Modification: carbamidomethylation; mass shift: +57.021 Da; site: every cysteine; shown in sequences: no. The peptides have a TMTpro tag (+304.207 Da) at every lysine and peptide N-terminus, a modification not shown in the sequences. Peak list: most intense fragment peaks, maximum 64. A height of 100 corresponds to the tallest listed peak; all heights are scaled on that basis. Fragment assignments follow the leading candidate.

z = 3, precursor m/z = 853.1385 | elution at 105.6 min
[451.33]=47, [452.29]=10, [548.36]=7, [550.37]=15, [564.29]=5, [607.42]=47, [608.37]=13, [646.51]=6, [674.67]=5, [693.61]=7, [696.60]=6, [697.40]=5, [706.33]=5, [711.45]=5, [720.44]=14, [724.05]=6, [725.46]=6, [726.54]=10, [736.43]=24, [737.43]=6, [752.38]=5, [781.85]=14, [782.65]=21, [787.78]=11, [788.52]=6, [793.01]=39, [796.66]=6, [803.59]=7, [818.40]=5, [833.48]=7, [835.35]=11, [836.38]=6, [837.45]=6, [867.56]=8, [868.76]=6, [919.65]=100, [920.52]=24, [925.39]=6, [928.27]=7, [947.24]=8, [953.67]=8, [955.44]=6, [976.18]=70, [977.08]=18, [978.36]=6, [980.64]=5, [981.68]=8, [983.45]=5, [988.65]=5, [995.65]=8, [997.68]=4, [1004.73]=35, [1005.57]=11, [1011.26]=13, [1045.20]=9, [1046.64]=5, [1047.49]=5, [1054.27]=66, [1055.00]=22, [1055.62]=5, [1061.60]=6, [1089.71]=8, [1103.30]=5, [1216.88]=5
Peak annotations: y1 451.33 | y1 13C 452.29 | y2 550.37 | y3 607.42 | y3 13C 608.37 | y4 720.44 | b10²⁺ 725.46 | b4 736.43 | b4 13C 737.43 | b11²⁺ 781.85 | b5 833.48 | y5 867.56 | b13²⁺ 919.65 | b14²⁺ 976.18 | y6 995.65 | b15²⁺ 1004.73 | b16-H2O²⁺ 1045.20 | b16²⁺ 1054.27 | b7 1061.60
Candidates:
1. CASIPDIMEQLQFIGVK (0.99)
Theoretical neutral mass: 2556.3941 Da; Error: -0.2 ppm; Share of listed intensity explained: 57%; Source protein: DBH-like monooxygenase protein 1 (MOXD1, Q6UVY6); Protein positions: 480-496; Taxon: Homo sapiens; Order not shown by the fragments: C1-I4, D6-I7, M8-Q10

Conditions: Sample organism: Homo sapiens. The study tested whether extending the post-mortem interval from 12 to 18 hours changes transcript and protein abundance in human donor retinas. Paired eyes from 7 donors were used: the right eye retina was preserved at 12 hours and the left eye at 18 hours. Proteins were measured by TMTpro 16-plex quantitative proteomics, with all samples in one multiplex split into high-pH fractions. Experimental condition: material: retina (macular punch inferior to fovea); mixed in multiplex: post-mortem interval 12 h and 18 h, 7 donors; fraction: high pH fraction 34% acetonitrile. Protease: trypsin. Spectra were recorded on Orbitrap Eclipse using CID fragmentation. Fragment m/z values are accurate only to about 0.5.